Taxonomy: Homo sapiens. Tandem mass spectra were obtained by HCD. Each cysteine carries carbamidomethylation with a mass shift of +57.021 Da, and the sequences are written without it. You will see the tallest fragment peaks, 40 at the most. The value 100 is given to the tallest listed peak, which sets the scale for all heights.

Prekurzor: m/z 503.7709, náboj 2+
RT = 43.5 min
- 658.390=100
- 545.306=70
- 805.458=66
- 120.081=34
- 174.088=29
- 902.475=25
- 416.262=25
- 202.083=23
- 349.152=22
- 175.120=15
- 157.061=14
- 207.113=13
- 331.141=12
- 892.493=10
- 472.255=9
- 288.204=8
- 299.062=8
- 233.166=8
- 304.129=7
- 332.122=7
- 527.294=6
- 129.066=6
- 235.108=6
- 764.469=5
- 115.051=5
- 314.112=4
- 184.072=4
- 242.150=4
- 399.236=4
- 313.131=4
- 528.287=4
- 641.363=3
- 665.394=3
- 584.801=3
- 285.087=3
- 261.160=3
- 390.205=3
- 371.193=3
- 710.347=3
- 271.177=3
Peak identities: 120.081 [Imm-F], 174.088 [a2], 175.120 [y1], 184.072 [b2-H2O], 202.083 [b2], 207.113 [internal SF-CO], 233.166 [internal FL-CO], 235.108 [internal SF], 242.150 [internal QL], 261.160 [internal FL], 271.177 [y2-NH3], 288.204 [y2], 331.141 [b3-H2O], 332.122 [b3-NH3], 349.152 [b3], 371.193 [internal LEQ], 390.205 [internal FLE], 399.236 [y3-NH3], 416.262 [y3], 527.294 [y4-H2O], 545.306 [y4], 641.363 [y5-NH3], 658.390 [y5], 805.458 [y6], 892.493 [y7]
Interpretation: NSFLEQLR
Certainty: 0.99
Also possible: nothing close
Mods: none; Elemental formula: C44H71N13O14; Mass error: +2.9 ppm; Intensity explained: 82%; Taxon: Homo sapiens; Measured neutral mass: 1005.527 Da; Order taken from the database: none